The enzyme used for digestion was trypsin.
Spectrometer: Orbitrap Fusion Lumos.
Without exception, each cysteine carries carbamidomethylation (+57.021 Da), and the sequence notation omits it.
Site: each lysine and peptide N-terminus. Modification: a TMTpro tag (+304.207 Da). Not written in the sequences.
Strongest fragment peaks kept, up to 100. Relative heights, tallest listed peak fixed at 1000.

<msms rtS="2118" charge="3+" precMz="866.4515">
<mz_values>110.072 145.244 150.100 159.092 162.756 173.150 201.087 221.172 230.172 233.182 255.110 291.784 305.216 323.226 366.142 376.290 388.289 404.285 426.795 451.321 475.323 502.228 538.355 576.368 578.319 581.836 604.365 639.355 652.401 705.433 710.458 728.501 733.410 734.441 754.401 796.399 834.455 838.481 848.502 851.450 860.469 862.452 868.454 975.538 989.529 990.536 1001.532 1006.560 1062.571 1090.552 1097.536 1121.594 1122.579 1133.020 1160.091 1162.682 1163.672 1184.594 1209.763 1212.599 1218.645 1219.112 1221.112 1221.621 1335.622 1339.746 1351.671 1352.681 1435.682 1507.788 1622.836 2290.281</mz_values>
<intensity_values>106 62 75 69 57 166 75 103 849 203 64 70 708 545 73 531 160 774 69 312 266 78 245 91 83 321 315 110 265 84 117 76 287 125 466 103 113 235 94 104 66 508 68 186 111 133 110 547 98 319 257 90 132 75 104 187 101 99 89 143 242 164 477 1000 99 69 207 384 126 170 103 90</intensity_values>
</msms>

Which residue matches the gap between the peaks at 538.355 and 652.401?
The residue matching the gap of 114.046 is asparagine (N), residue mass 114.043.

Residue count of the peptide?
Number of residues: 17.

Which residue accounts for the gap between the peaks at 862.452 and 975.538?
Spacing 113.086 -> leucine or isoleucine (L/I), residue mass 113.084.

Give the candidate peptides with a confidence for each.
VAEEELDTEDRPAWNSK (0.99)

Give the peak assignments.
404.285 is b1, 305.216 is intact tag, 1006.560 is y6, 376.290 is a1, 862.452 is b5, 754.401 is y10++, 581.836 is y7++, 1090.552 is b7, 604.365 is b3, 451.321 is y1, 733.410 is b4, 475.323 is b2, 652.401 is y3, 1097.536 is y16++, 538.355 is y2, 838.481 is y4, 1162.682 is y7, 975.538 is b6, 1507.788 is y10, 990.536 is y6-NH3 isotope, 1435.682 is b10, 834.455 is a5, 989.529 is y6-NH3, 639.355 is y8++, 796.399 is b11++, 1622.836 is y11, 1062.571 is a7, 576.368 is a3, 502.228 is int TEDR, 201.087 is int AE, 159.092 is immonium W, 868.454 is y12++

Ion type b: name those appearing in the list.
b1, b2, b3, b4, b5, b6, b7, b10 and b11.